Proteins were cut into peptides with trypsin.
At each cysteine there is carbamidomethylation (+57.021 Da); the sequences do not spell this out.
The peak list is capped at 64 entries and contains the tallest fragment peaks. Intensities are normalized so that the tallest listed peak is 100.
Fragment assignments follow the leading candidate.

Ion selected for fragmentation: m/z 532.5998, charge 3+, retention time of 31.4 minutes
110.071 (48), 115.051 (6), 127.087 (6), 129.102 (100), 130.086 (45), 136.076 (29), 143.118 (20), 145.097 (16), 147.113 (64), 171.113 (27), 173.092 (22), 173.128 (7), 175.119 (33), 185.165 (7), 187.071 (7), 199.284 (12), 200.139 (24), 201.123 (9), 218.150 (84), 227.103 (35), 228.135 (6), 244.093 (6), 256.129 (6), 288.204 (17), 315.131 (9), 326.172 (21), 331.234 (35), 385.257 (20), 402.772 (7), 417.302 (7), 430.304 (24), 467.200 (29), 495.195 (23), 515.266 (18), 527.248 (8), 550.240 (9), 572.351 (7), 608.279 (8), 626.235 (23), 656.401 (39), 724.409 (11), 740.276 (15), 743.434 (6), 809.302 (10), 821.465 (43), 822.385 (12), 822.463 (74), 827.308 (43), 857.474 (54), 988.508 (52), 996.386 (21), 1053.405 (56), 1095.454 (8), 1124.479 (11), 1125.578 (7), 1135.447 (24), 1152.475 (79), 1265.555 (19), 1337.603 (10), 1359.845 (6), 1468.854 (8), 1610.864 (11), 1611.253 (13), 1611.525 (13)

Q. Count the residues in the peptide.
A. Residue count: 15.

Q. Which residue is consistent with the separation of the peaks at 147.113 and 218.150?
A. The peaks are 71.037 apart, matching alanine (A) with residue mass 71.037.

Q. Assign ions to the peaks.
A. 147.113: y1+ +K, 218.150: y2+ +A, 331.234: y3+ +I, 430.304: y4+ +V, 656.401: y6+ +PE, 743.434: y7+ +S, 857.474: y8+ +N, 988.508: y9+ +M, 1125.578: y10+ +H, 171.113: b2+ +LG, 228.135: b3+ +G, 608.279: b6+ +ENH, 1265.555: b12+, 129.102: y1-H2O+, 130.086: y1-NH3+, 201.123: y2-NH3+, 143.118: a2+, 200.139: a3+, 244.093: int(GGE), 326.172: int(PEV), 110.071: H immonium

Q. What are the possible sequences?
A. LGGENHMNSPEVIAK [high, 99%]

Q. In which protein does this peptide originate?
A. glutamate synthase (NADH) (A0A3Q0KL96), residues 857 to 871 (not unique: other genes encoding it, 1).

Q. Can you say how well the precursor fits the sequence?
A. We calculate m/z 532.5997, so the error is +0.1 ppm.

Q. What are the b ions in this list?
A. b2, b3, b6 and b12.

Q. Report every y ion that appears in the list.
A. y1, y2, y3, y4, y6, y7, y8, y9 and y10.